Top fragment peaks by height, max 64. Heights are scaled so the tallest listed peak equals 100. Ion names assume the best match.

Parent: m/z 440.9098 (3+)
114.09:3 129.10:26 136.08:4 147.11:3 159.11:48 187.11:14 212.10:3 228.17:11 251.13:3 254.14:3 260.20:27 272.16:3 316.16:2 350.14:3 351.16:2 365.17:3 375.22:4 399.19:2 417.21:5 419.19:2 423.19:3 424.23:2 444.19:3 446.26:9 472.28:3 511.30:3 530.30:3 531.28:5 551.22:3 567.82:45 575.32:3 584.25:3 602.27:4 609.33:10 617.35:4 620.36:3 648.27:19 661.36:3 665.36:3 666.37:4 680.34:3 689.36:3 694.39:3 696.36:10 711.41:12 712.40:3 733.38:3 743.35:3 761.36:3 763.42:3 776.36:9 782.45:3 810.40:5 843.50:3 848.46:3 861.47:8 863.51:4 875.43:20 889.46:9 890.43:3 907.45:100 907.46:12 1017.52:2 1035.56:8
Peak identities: 147.11: y1, 260.20: y2, 375.22: y3, 446.26: y4, 609.33: y5, 696.36: y6, 810.40: y7, 907.45: y8, 1035.56: y9, 567.82: y10++, 617.35: y11++, 187.11: b2, 712.40: b7, 531.28: b10++, 129.10: y1-H2O, 889.46: y8-H2O, 890.43: y8-NH3, 694.39: b7-H2O, 159.11: a2, 212.10: int. PN, 228.17: int. VK, 350.14: int. YAD, 648.27: int. PNSYAD, 136.08: imm. Y
Putative peptide: SVVKPNSYADIK, confident
Mods: none; Calculated monoisotopic mass: 1319.7085 Da; Precursor mass error: -0.7 ppm; Intensity explained: 70%; Bonds covered: 11 of 11; Stretches of unproven order: none

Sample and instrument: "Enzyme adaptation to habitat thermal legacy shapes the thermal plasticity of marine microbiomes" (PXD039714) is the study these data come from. Conditions of this sample: organism: marine sediment microbial community; material: marine sediment proteome. Protease used: trypsin. Spectra were acquired on TripleTOF 5600.